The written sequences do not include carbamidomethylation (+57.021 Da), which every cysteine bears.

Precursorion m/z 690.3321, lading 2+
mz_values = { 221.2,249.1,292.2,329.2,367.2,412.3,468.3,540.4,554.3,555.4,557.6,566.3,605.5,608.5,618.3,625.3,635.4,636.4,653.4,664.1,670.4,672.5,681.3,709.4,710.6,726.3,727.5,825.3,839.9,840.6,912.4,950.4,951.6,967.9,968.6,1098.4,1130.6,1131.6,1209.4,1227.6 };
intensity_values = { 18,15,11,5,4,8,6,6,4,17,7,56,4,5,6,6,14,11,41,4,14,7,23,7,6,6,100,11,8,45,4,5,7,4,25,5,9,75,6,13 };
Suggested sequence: TFYQIGDSWEK[Label:13C(6)] (near certain)
Precursor mass error: -0.3 ppm
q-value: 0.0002
Source protein: Fibronectin (Fn1, P11276)
Observed mass: 1378.650 Da
Order not fixed by the main ion series: T1-F2
Explained peaks: 221.2 (a2+), 249.1 (b2+), 412.3 (b3+), 468.3 (y3+), 540.4 (b4+), 555.4 (y4+), 566.3 (y9++), 635.4 (b5-H2O+), 653.4 (b5+), 670.4 (y5+), 681.3 (prec-H2O++), 709.4 (y6-H2O+), 727.5 (y6+), 825.3 (b7+), 840.6 (y7+), 912.4 (b8+), 951.6 (y8-NH3+), 968.6 (y8+), 1098.4 (b9+), 1131.6 (y9+), 1227.6 (b10+)

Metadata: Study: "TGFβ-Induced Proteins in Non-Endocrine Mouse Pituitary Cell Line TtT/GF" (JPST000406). Species: Mus musculus. Sample conditions: strain: TtT/GF; material: cultured cells; silac mix: vehicle (light) and SB431542 TGFβ receptor I inhibitor (heavy); fraction: fraction 4. The digest was prepared with trypsin. The experiment used LTQ Orbitrap as its mass spectrometer. Low-resolution MS/MS; allow 0.5 m/z on fragment masses.